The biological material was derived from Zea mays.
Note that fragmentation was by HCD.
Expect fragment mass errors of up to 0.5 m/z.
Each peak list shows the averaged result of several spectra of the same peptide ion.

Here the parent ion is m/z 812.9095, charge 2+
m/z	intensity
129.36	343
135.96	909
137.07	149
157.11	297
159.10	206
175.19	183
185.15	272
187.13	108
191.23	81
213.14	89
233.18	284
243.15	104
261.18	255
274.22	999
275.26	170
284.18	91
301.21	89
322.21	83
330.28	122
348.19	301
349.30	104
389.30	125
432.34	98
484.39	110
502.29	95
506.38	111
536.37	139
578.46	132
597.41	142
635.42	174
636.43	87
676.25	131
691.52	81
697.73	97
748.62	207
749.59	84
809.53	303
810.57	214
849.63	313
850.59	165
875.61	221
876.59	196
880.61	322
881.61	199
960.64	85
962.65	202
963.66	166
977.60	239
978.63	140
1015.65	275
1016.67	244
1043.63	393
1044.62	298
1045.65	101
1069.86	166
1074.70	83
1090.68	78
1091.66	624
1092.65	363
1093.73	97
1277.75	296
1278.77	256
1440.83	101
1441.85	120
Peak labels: 175.19 y1 +R; 274.22 y2 +V; 389.30 y3 +D; 536.37 y4 +F; 635.42 y5 +V; 748.62 y6 +L; 849.63 y7 +T; 977.60 y8 +Q; 1091.66 y9 +N; 1277.75 y10 +W; 1440.83 y11 +Y; 185.15 b2 +SP; 348.19 b3 +Y; 330.28 b3-H2O; 157.11 a2; 506.38 a4; 135.96 Y immonium; 159.10 W immonium; 636.43 y5 13C; 749.59 y6 13C; 850.59 y7 13C; 978.63 y8 13C; 1092.65 y9 13C; 1278.77 y10 13C
Interpretation: SPYWNQTLVFDVR (99%)
Modifications: none
Elemental formula: C76H109N19O21
Cleavages seen: 11 of 12